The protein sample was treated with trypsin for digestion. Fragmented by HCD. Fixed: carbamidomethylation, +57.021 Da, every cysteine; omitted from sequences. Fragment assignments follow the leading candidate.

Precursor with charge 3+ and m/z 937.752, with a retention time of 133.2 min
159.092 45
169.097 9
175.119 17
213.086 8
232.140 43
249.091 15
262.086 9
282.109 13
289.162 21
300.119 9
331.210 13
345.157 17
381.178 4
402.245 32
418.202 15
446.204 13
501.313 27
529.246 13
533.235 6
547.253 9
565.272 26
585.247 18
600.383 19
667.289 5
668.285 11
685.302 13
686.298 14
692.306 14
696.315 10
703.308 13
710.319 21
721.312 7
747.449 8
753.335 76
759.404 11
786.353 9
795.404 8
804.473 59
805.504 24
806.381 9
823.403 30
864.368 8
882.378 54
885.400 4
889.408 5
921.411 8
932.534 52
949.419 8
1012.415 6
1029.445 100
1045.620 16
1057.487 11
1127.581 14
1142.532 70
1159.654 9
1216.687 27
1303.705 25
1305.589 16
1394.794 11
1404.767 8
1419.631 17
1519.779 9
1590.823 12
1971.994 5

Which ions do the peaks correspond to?
175.119 y1 +R
289.162 y2 +N
418.202 y3 +E
565.272 y4 +F
696.315 y5 +M
753.335 y6 +G
882.378 y7 +E
1029.445 y8 +F
1142.532 y9 +L
1305.589 y10 +Y
1419.631 y11 +N
710.319 y11 2+
345.157 b3 +TGW
446.204 b4 +T
533.235 b5 +S
721.312 b7 +ST
889.408 b9 +PA
864.368 y7-H2O
1012.415 y8-NH3
703.308 b7-H2O
169.097 PA internal
262.086 NM[Oxidation] internal
159.092 immonium W

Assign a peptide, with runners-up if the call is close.
TGWTSSTPALENM[Oxidation]NYLFEGMFENR (prob. 99%)
Apparently also in the isolation window: M[Oxidation]TAGGLYIPDSVADTSGNLQGFVVAVGR (3+, m/z 937.81): y2 232.140, b2 249.091, y3 331.210, y4 402.245, y5 501.313, b6 547.253, y6 600.383, y7 747.449, y8 804.473, b8 823.403, y9 932.534, y10 1045.620, y11 1159.654, y12 1216.687, y13 1303.705, y14 1404.767, y15 1519.779, y16 1590.823